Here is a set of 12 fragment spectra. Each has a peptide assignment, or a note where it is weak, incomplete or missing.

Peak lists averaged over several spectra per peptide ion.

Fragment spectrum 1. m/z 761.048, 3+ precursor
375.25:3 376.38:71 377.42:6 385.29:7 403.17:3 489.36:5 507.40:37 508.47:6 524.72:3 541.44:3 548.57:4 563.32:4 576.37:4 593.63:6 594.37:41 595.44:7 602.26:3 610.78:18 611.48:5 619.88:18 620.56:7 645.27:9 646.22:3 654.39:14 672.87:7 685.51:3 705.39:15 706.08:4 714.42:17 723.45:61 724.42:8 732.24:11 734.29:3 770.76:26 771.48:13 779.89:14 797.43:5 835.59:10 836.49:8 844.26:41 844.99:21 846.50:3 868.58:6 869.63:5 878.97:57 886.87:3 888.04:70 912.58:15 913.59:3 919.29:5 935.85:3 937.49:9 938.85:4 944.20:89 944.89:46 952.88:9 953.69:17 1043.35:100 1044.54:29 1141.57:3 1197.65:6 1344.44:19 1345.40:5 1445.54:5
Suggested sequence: (+229.16)-FADSFDMPGFTLESMK(+229.16)
Est. probability: 99%
Theoretical neutral mass: 2280.1212 Da; Explained intensity: 76%; Bond coverage: 13 of 15; Stretches of unproven order: A2-D3, S4-F5
Peak annotations: 376.38 y(1), 507.40 y(2), 594.37 y(3), 723.45 y(4), 937.49 y(6), 1141.57 y(8), 619.88 y(9)++, 685.51 y(10)++, 952.88 y(15)++, 563.32 b(3), 797.43 b(5), 912.58 b(6), 1043.35 b(7), 1197.65 b(9), 1344.44 b(10), 672.87 b(10)++, 1445.54 b(11), 779.89 b(12)++, 844.26 b(13)++, 888.04 b(14)++, 953.69 b(15)++, 489.36 y(2)-H2O, 576.37 y(3)-H2O, 705.39 y(4)-H2O, 714.42 b(11)-H2O++, 835.59 b(13)-H2O++, 878.97 b(14)-H2O++, 944.20 y(15)-H2O++ or b(15)-H2O++, 508.47 y(2) iso1, 595.44 y(3) iso1, 724.42 y(4) iso1, 913.59 b(6) iso1, 1044.54 b(7) iso1, 1345.40 b(10) iso1

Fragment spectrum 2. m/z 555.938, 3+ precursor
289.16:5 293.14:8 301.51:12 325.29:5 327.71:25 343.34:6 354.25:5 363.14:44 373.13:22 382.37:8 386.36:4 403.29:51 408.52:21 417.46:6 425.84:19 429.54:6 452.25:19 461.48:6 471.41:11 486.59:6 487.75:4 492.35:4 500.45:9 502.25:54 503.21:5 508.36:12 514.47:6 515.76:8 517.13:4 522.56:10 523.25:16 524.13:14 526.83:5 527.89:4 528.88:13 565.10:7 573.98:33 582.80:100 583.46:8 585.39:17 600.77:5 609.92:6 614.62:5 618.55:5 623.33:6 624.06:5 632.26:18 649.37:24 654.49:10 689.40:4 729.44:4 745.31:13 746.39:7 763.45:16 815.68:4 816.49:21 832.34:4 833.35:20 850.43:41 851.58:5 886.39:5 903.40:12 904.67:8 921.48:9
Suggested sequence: (+229.16)-IQNC(+57.02)ASNM(+15.99)VNNR
Est. probability: 99%
Theoretical neutral mass: 1664.7926 Da; Explained intensity: 58%; Bond coverage: 10 of 11; Stretches of unproven order: N11-R12
Peak annotations: 289.16 y(2), 403.29 y(3), 502.25 y(4), 649.37 y(5), 763.45 y(6), 382.37 y(6)++, 850.43 y(7), 425.84 y(7)++, 921.48 y(8), 461.48 y(8)++, 343.34 b(1), 471.41 b(2), 585.39 b(3), 745.31 b(4), 816.49 b(5), 582.80 b(8)++, 689.40 b(10)++, 500.45 b(7)-H2O++, 573.98 b(8)-H2O++, 452.25 b(6)++ or y(8)-H2O++, 632.26 b(9)++ or y(5)-NH3, 903.40 b(6) or y(8)-H2O, 503.21 y(4) iso1, 851.58 y(7) iso1

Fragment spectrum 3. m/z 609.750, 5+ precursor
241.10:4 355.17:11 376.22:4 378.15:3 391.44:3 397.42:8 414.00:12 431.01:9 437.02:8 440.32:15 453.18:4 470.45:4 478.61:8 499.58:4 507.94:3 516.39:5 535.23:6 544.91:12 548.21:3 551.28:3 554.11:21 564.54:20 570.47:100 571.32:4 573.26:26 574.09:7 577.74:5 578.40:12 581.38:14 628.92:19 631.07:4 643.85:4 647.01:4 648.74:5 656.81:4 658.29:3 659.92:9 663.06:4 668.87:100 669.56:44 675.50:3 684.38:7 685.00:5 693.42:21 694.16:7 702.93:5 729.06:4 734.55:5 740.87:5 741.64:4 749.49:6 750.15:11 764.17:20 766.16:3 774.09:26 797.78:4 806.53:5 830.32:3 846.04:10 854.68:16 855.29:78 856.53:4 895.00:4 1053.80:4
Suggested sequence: (+229.16)-RASGLIFNTFPLIETDTLAEIHK(+229.16)
Est. probability: 99%
Theoretical neutral mass: 3043.7112 Da; Explained intensity: 55%; Bond coverage: 10 of 22; Stretches of unproven order: R1-N8, T9-F10, D16-T17, A19-H22
Peak annotations: 376.22 y(1), 414.00 y(5)++, 578.40 y(8)++, 628.92 y(9)++, 693.42 y(10)++, 750.15 y(11)++, 806.53 y(12)++, 855.29 y(13)++, 570.47 y(13)+++, 544.91 b(8)++, 668.87 b(10)++, 774.09 b(12)++, 895.00 b(14)++, 1053.80 b(17)++, 846.04 y(13)-H2O++, 440.32 b(2)-NH3, 516.39 a(3)

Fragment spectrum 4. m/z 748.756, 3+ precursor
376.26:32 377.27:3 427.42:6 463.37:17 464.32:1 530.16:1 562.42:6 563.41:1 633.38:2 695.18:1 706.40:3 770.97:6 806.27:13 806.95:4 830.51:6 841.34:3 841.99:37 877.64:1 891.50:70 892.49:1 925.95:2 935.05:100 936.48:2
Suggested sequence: (+229.16)-APDFAVPLEELEAAVSK(+229.16)
Est. probability: 90%
Theoretical neutral mass: 2243.2455 Da; Explained intensity: 94%; Bond coverage: 7 of 16; Stretches of unproven order: A1-V6, P7-L11
Peak annotations: 376.26 y(1), 463.37 y(2), 562.42 y(3), 633.38 y(4), 830.51 b(6), 706.40 b(11)++, 770.97 b(12)++, 806.27 b(13)++, 841.99 b(14)++, 891.50 b(15)++, 935.05 b(16)++, 925.95 b(16)-H2O++, 377.27 y(1) iso1, 464.32 y(2) iso1, 563.41 y(3) iso1

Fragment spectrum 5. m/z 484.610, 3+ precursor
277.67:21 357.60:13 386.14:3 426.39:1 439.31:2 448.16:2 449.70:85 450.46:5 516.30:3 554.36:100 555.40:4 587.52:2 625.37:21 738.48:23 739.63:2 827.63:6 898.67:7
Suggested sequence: (+229.16)-DGNVVLAPANPR
Est. probability: 90%
Theoretical neutral mass: 1450.8095 Da; Explained intensity: 97%; Bond coverage: 5 of 11; Stretches of unproven order: D1-N3, P8-A9, N10-R12
Peak annotations: 386.14 y(3), 554.36 y(5), 277.67 y(5)++, 625.37 y(6), 738.48 y(7), 516.30 b(3), 357.60 b(5)++, 827.63 b(6), 898.67 b(7), 449.70 b(7)++, 439.31 y(4)-H2O, 555.40 y(5) iso1, 739.63 y(7) iso1

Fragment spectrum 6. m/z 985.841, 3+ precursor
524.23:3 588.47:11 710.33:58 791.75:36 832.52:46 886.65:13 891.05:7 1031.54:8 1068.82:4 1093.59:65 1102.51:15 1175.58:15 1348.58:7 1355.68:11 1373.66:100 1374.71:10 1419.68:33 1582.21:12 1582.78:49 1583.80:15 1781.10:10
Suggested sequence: (+229.16)-LGSFAFAGLPSAAYPTPFVAPGEESSR
Est. probability: 60%
Alternatives: none of these (confidence 40%)
Peak annotations: 832.52 y(8), 1175.58 y(11), 588.47 y(11)++, 1373.66 y(13), 1093.59 b(9), 1348.58 b(12), 1419.68 b(13), 710.33 b(13)++, 1582.78 b(14), 791.75 b(14)++, 1781.10 b(16), 891.05 b(16)++, 1355.68 y(13)-H2O, 1374.71 y(13) iso1, 1583.80 b(14) iso1

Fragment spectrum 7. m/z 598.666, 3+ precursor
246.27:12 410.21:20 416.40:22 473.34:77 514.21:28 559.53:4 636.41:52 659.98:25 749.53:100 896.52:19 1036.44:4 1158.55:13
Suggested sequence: (+229.16)-IPIPVFDM(+15.99)YGIGAR
Est. probability: 90%
Theoretical neutral mass: 1792.9749 Da; Explained intensity: 86%; Bond coverage: 6 of 13; Stretches of unproven order: I1-V5, D7-M8, I11-G12, A13-R14
Peak annotations: 246.27 y(2), 416.40 y(4), 473.34 y(5), 636.41 y(6), 749.53 b(5), 896.52 b(6), 1158.55 b(8), 514.21 y(9)-H2O++

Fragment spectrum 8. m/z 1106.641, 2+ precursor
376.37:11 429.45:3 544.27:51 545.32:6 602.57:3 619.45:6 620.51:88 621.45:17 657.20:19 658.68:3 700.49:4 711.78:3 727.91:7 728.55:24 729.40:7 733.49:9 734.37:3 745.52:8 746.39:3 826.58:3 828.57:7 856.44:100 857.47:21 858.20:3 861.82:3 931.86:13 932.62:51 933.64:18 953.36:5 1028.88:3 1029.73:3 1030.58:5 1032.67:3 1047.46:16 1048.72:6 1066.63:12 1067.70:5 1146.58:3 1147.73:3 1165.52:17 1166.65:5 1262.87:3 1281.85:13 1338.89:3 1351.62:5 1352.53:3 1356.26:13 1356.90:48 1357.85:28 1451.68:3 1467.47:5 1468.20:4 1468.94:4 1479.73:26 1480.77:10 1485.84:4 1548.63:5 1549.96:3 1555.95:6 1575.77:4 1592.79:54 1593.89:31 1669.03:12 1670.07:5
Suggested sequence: (+229.16)-AQDLAQPLVDAQIPFK(+229.16)
Est. probability: 99%
Theoretical neutral mass: 2211.2669 Da; Explained intensity: 87%; Bond coverage: 13 of 15; Stretches of unproven order: A1-Q2, P14-F15
Peak annotations: 376.37 y(1), 620.51 y(3), 733.49 y(4), 932.62 y(6), 1047.46 y(7), 1146.58 y(8), 1356.90 y(10), 1555.95 y(12), 1669.03 y(13), 429.45 b(2), 544.27 b(3), 657.20 b(4), 728.55 b(5), 856.44 b(6), 953.36 b(7), 1066.63 b(8), 1165.52 b(9), 1351.62 b(11), 1479.73 b(12), 1592.79 b(13), 1030.58 y(7)-NH3, 1338.89 y(10)-H2O, 1048.72 b(8)-H2O, 1147.73 b(9)-H2O, 1262.87 b(10)-H2O, 1575.77 b(13)-NH3, 700.49 a(5), 828.57 a(6), 545.32 b(3) iso1, 621.45 y(3) iso1, 729.40 b(5) iso1, 734.37 y(4) iso1, 857.47 b(6) iso1, 933.64 y(6) iso1, 1067.70 b(8) iso1, 1166.65 b(9) iso1, 1352.53 b(11) iso1, 1357.85 y(10) iso1, 1480.77 b(12) iso1, 1593.89 b(13) iso1, 1670.07 y(13) iso1

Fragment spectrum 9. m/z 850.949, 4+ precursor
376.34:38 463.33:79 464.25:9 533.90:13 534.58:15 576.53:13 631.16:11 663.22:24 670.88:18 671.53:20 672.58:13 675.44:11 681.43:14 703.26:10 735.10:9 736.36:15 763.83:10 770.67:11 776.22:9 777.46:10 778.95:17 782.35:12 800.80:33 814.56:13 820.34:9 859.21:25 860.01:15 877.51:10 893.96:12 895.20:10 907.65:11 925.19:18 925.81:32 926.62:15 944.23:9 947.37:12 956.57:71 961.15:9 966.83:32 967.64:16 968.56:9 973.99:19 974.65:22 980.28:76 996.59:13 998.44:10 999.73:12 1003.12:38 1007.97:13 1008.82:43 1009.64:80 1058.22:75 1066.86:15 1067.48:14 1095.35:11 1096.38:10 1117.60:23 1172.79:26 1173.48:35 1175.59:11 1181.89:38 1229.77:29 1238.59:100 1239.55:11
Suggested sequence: (+229.16)-GLN(+0.98)GVPDIVEC(+57.02)SFVQSTVTELPFFASK(+229.16)
Est. probability: 90%
Theoretical neutral mass: 3399.7678 Da; Explained intensity: 40%; Bond coverage: 10 of 26; Stretches of unproven order: G1-V5, P6-I8, V9-S16, T17-T19, P22-F23
Peak annotations: 376.34 y(1), 463.33 y(2), 534.58 y(3), 681.43 y(4), 925.81 y(6), 735.10 y(11)++, 671.53 b(5), 996.59 b(8), 966.83 b(16)++, 1117.60 b(19)++, 1181.89 b(20)++, 1238.59 b(21)++, 1058.22 b(18)-H2O++, 1173.48 b(20)-H2O++, 1008.82 b(17)-H2O++ or y(16)++, 464.25 y(2) iso1, 926.62 y(6) iso1

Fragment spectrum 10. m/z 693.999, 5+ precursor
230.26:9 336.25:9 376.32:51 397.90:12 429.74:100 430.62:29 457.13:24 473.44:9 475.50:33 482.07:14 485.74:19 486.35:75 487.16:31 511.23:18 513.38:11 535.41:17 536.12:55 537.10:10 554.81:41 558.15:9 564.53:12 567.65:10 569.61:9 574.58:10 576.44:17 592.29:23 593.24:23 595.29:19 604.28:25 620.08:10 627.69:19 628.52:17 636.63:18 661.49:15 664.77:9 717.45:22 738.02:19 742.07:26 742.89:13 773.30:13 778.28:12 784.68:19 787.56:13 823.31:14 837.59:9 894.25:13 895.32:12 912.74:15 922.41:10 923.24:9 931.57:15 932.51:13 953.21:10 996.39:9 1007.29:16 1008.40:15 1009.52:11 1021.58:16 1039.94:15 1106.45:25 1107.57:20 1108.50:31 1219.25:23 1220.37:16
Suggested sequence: (+229.16)-TLNEGQVPPSDVVEVVVSPPYVFLPVVK(+229.16)
Est. probability: 90%
Theoretical neutral mass: 3464.9576 Da; Explained intensity: 16%; Bond coverage: 6 of 27; Stretches of unproven order: T1-V7, P8-V22, L24-P25
Peak annotations: 376.32 y(1), 475.50 y(2), 574.58 y(3), 784.68 y(5), 931.57 y(6), 486.35 b(7)++

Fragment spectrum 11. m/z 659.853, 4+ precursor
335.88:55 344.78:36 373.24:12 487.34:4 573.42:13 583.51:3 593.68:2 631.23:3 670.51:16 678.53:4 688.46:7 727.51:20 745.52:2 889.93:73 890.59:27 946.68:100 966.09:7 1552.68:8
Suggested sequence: (+229.16)-WFDTNYHFIVPELGPNTK(+229.16)
Est. probability: 90%
Theoretical neutral mass: 2635.3841 Da; Explained intensity: 77%; Bond coverage: 5 of 17; Stretches of unproven order: W1-D3, T4-V10, P11-E12, P15-K18
Peak annotations: 688.46 y(4), 344.78 y(4)++, 745.52 y(5), 373.24 y(5)++, 678.53 b(3), 1552.68 b(10), 889.93 b(12)++, 946.68 b(13)++, 573.42 y(3)-H2O, 670.51 y(4)-H2O, 583.51 y(9)-H2O++, 966.09 b(14)-H2O++, 727.51 b(9)++ or y(5)-H2O

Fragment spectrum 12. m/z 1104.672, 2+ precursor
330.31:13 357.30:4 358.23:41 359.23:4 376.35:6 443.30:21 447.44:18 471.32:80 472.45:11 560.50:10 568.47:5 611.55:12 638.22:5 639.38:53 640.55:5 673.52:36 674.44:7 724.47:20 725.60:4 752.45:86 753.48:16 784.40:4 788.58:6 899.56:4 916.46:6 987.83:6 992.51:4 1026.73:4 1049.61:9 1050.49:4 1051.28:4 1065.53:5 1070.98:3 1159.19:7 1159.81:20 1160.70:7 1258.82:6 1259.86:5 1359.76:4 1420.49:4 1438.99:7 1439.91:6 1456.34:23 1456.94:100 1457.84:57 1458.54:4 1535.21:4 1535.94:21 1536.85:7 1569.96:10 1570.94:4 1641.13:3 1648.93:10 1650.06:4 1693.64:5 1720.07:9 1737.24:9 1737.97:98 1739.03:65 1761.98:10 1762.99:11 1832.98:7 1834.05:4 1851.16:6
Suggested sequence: (+229.16)-GAIPALPTVATAQDLIAK(+229.16)
Est. probability: 99%
Theoretical neutral mass: 2207.3295 Da; Explained intensity: 89%; Bond coverage: 15 of 17; Stretches of unproven order: G1-A2, A10-T11
Peak annotations: 376.35 y(1), 447.44 y(2), 560.50 y(3), 673.52 y(4), 788.58 y(5), 916.46 y(6), 987.83 y(7), 1159.81 y(9), 1258.82 y(10), 1359.76 y(11), 1456.94 y(12), 1569.96 y(13), 1641.13 y(14), 1737.97 y(15), 1851.16 y(16), 358.23 b(2), 471.32 b(3), 568.47 b(4), 639.38 b(5), 752.45 b(6), 1049.61 b(9), 1535.94 b(14), 1648.93 b(15), 1761.98 b(16), 899.56 y(6)-NH3, 1438.99 y(12)-H2O, 1720.07 y(15)-H2O, 330.31 a(2), 443.30 a(3), 611.55 a(5), 724.47 a(6), 472.45 b(3) iso1, 640.55 b(5) iso1, 674.44 y(4) iso1, 753.48 b(6) iso1, 1050.49 b(9) iso1, 1160.70 y(9) iso1, 1259.86 y(10) iso1, 1457.84 y(12) iso1, 1536.85 b(14) iso1, 1570.94 y(13) iso1, 1650.06 b(15) iso1, 1739.03 y(15) iso1, 1762.99 b(16) iso1

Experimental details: Species of origin: Zea mays. How were the ions fragmented? By CID. Fragment tolerance: 0.5 m/z.